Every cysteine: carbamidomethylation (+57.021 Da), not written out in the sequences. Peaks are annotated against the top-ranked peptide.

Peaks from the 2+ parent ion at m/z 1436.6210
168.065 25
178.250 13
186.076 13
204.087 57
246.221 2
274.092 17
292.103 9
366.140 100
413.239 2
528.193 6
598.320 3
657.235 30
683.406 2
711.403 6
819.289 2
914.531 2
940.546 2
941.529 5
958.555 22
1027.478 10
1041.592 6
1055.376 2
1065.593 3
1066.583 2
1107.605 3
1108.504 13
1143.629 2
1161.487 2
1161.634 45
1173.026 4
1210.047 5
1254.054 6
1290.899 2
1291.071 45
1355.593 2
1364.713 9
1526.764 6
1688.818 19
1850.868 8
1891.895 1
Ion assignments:
413.239 b4+
598.320 b6+
711.403 b7+
683.406 a7+
168.065 ox HexNAc-2H2O
186.076 ox HexNAc-H2O
204.087 ox HexNAc
274.092 ox NeuAc-H2O
292.103 ox NeuAc
366.140 ox HexHexNAc
528.193 ox Hex2HexNAc
657.235 ox HexHexNAcNeuAc
958.555 Y0+
1161.634 Y1+
1364.713 Y2+
1526.764 Y3+
1688.818 Y4+
1850.868 Y5+
Matches: {"TPLTAN[+1913.6770]ITK": 0.90}
Mods: an N-glycan of composition HexNAc4Hex5NeuAc1 on N6; Molecular formula: C115H194N16O67; Theoretical neutral mass: 2871.2265 Da; Error: +0.3 ppm; Matched intensity: 74%; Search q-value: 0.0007; Precursor neutral mass: 2871.227 Da; Order not fixed by the main ion series: T1-T4, A5-N6, T8-K9

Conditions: Source organism: Homo sapiens. The peptides come from proteins digested with trypsin. How were the spectra acquired? On Orbitrap Fusion Lumos, using HCD.